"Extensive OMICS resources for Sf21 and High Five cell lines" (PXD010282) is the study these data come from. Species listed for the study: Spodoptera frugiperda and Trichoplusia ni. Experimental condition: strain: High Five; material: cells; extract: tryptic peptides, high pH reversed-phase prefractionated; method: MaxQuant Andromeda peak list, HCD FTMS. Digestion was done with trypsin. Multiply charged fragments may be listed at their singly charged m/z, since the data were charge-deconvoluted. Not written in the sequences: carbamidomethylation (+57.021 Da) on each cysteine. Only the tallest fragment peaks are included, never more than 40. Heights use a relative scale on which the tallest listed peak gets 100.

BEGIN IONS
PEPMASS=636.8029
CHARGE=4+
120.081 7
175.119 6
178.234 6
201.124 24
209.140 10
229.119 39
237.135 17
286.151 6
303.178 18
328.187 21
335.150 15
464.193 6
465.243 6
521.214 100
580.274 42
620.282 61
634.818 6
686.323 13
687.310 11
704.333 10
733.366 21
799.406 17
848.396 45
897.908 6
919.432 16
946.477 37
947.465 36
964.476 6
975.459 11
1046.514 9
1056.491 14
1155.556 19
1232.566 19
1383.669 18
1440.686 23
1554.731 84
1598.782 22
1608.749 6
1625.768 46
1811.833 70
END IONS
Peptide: HVDIDPGNAHVLDGNAADLVGECR - 0.99
Modifications: only the fixed ones; Theoretical neutral mass: 2543.1823 Da; Explained intensity: 77%; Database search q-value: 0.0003; From protein: Glucosamine-6-phosphate isomerase (LOC113500327, A0A7E5W9J8); Taxon: Trichoplusia ni; Neutral mass: 2543.182 Da; Stretches of unproven order: H1-V2, D3-I4, P6-N8, A17-D18
Peak labels: 175.119 = y1, 335.150 = y2, 464.193 = y3, 521.214 = y4, 620.282 = y5, 733.366 = y6, 237.135 = b2, 465.243 = b4, 580.274 = b5, 848.396 = b8, 919.432 = b9, 1056.491 = b10, 1155.556 = b11, 634.818 = b12^2, 1383.669 = b13, 1440.686 = b14, 1554.731 = b15, 1625.768 = b16, 1811.833 = b18, 686.323 = y13-18^2, 1608.749 = b16-17, 897.908 = b18-17^2, 209.140 = a2, 201.124 = int(DI-28), 229.119 = int(DI), 328.187 = int(VDI)